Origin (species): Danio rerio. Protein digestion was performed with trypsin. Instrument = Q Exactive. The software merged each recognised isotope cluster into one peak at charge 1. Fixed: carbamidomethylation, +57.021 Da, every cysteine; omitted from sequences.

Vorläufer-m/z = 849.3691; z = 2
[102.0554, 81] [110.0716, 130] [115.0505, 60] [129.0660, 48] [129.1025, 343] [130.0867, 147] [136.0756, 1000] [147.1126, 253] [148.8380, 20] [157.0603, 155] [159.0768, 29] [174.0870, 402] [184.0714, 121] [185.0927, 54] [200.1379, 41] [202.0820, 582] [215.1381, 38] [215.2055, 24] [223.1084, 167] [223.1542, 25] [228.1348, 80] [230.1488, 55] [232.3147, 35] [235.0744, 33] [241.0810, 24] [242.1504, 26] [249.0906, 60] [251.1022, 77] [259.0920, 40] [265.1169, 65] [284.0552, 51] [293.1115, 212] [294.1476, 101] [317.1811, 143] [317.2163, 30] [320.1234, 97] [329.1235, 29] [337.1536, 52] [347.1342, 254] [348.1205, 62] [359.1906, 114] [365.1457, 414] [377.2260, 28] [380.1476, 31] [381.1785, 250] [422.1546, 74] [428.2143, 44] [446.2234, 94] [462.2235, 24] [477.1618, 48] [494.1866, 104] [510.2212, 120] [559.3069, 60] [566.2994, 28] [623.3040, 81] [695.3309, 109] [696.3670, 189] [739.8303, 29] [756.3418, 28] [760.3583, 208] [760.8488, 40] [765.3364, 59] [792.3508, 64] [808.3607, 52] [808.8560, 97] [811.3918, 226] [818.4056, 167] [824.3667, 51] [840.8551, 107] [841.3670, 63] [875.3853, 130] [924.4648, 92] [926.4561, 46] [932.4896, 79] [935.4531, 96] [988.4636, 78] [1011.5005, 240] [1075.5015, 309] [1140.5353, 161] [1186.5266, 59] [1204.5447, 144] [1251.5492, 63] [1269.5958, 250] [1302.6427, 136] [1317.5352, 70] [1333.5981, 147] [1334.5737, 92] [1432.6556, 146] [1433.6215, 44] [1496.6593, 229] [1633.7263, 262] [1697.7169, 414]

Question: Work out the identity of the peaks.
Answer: immonium Y = 136.0756, b2 = 202.0820, b3 = 365.1457, parent = 1697.7169, a2 = 174.0870, y1-H2O = 129.1025, y9 = 1075.5015, b3-H2O = 347.1342, y1 = 147.1126, y3 = 381.1785, y11-CH4SO = 1269.5958, y9-CH4SO = 1011.5005, y12 = 1496.6593, y7-CH4SO = 811.3918, int. YE = 293.1115, y6 = 760.3583, y6-CH4SO = 696.3670, int. SY-CO = 223.1084, y1-NH3 = 130.0867, y11 = 1333.5981, y12-CH4SO = 1432.6556, y10 = 1204.5447, y3-CH4SO = 317.1811, y7 = 875.3853, immonium H = 110.0716, b2-H2O = 184.0714, y4 = 510.2212, parent-NH3²⁺ = 840.8551, b4 = 494.1866, y2 = 294.1476, y4-CH4SO = 446.2234, immonium E = 102.0554, y5 = 623.3040, y8 = 988.4636, int. SY = 251.1022, int. YEE = 422.1546, b11 = 1317.5352, int. YE-CO = 265.1169, y13²⁺ = 792.3508, b3-NH3 = 348.1205, y5-CH4SO = 559.3069, y10-H2O = 1186.5266, y2-CH4SO = 230.1488, a3 = 337.1536, b4-NH3 = 477.1618, int. EE = 259.0920, int. SM(ox) = 235.0744, y12-H2O²⁺ = 739.8303, int. EE-H2O = 241.0810

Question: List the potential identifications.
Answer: NSYEESLDHLESM(ox)K
Confidence in the match: confident, 99%